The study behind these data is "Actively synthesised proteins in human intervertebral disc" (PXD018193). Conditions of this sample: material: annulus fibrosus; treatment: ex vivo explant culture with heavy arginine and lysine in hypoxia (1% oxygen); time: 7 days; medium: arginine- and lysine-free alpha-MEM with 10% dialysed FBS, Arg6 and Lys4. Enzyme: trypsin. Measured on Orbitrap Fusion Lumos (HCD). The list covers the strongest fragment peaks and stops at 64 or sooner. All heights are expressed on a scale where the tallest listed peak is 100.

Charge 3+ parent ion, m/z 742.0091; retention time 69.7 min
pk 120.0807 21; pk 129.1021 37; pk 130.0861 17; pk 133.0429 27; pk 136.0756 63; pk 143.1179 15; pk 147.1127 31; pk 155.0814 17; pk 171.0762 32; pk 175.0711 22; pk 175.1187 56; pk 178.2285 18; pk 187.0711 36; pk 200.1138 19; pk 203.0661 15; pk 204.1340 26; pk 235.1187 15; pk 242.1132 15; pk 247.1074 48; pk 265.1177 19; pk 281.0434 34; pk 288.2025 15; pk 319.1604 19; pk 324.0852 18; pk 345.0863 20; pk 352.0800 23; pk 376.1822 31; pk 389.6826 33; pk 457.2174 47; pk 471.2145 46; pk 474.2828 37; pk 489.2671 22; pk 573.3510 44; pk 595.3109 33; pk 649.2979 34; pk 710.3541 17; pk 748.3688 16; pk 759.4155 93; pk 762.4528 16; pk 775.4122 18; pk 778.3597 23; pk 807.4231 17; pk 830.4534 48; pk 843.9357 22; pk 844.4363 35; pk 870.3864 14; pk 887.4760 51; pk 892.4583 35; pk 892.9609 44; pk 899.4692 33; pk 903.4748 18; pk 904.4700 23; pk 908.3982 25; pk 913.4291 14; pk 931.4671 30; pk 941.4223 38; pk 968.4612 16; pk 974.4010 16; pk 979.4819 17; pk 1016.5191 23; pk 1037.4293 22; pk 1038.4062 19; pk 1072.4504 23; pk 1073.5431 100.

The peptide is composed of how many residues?
20 residues.

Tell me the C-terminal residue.
Arginine [R].

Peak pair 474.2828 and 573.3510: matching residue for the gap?
The difference is 99.0682, which corresponds to valine (V), residue mass 99.0684.

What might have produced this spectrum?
{"DSC[Carbamidomethyl]TM[Oxidation]RPSSLGQ[Deamidated]GAGEVWLR": "probable, 95%"}

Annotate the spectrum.
175.1187 y1, 288.2025 y2, 474.2828 y3, 573.3510 y4, 759.4155 y6, 830.4534 y7, 887.4760 y8, 1016.5191 y9, 1073.5431 y10, 807.4231 y15²⁺, 931.4671 y17²⁺, 203.0661 b2, 1038.4062 b9, 899.4692 y17-CH4SO²⁺, 345.0863 b3-H2O, 974.4010 b9-CH4SO, 175.0711 a2, 133.0429 immonium C(cam)

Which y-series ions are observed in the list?
y1, y2, y3, y4, y6, y7, y8, y9, y10, y15 and y17.

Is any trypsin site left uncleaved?
No missed sites.